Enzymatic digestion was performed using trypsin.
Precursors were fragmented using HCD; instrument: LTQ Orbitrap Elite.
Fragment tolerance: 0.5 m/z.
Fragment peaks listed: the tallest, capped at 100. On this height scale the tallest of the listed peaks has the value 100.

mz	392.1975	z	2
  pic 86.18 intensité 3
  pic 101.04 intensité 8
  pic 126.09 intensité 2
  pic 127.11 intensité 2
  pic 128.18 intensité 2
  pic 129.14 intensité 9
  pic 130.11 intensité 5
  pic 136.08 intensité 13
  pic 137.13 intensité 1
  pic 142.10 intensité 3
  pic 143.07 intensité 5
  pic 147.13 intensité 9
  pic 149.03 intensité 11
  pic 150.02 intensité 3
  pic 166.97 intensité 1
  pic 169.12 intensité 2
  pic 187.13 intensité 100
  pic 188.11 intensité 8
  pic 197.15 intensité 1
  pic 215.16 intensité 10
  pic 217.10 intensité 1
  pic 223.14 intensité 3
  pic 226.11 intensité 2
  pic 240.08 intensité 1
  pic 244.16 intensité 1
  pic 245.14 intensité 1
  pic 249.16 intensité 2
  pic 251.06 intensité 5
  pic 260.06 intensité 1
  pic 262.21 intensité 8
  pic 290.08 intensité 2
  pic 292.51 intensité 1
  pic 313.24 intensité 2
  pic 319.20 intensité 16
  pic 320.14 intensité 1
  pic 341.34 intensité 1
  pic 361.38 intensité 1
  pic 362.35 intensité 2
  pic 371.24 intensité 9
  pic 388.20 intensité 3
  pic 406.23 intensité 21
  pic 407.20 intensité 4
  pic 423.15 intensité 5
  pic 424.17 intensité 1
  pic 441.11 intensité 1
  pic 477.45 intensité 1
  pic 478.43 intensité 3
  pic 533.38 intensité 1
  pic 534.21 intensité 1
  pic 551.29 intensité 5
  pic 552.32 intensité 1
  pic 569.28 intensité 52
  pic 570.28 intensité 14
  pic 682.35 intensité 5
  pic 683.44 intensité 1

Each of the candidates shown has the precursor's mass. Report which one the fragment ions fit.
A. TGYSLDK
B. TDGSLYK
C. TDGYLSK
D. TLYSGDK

Answer D: TLYSGDK. Matched b and y ions stand at 5 for A, 6 for B, 4 for C and 8 for D.

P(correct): 99%
Peak annotations: a2 (187.13); y5 (569.28); y4 (406.23); y3 (319.20); y5 isotope (570.28); Imm-Y (136.08); b2 (215.16); y1 (147.13); y1-H2O (129.14); y2 (262.21); y6 (682.35); y5-H2O (551.29); y4 isotope (407.20); y4-H2O (388.20); Imm-L/I (86.18); y6 isotope (683.44)